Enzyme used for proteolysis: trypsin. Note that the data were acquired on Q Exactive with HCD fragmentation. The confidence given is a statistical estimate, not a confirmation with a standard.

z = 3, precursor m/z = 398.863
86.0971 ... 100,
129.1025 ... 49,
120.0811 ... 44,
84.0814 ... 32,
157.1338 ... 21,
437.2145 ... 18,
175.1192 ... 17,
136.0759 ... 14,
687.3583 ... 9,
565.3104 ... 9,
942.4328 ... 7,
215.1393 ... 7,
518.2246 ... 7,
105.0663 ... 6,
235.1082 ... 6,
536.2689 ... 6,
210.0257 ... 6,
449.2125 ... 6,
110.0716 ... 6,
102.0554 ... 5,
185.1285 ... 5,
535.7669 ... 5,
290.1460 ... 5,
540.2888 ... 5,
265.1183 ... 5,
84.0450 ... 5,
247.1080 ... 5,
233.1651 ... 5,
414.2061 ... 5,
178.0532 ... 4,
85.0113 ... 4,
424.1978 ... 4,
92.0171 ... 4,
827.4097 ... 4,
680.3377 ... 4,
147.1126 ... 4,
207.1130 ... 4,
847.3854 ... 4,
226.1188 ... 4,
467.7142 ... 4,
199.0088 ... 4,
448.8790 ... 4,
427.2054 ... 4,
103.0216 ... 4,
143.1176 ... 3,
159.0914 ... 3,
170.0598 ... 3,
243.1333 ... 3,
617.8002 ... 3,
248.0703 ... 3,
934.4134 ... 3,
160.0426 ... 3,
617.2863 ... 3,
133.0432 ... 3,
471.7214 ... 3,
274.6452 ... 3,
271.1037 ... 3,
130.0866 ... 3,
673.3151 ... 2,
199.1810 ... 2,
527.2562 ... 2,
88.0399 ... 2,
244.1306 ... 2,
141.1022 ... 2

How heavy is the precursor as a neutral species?
The expression (m/z − 1.00728) × 3 evaluates to 1193.567 Da.

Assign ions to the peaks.
mz,ion
271.1037,y2 +HD
427.2054,y3 +R
540.2888,y4 +I
687.3583,y5 +F
847.3854,y6 +C[Carbamidomethyl]
424.1978,y6^2+
934.4134,y7 +S
467.7142,y7^2+
233.1651,a2
86.0971,L/I immonium
88.0399,D immonium
110.0716,H immonium
120.0811,F immonium
133.0432,C(cam) immonium

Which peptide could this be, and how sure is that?
LFSC[Carbamidomethyl]FIRHD
Confidence in the match: 0.99

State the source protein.
Non-specific phospholipase C4 (NPC4, Q9SRQ7), residues 530 to 538 (shared; other genes: 2).

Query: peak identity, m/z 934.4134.
m/z 934.4134, ion y7, the last 7 residues (SCFIRHD), charge 1+.

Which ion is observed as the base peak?
At m/z 86.0971: L/I immonium, corresponding to the immonium ion of leucine or isoleucine.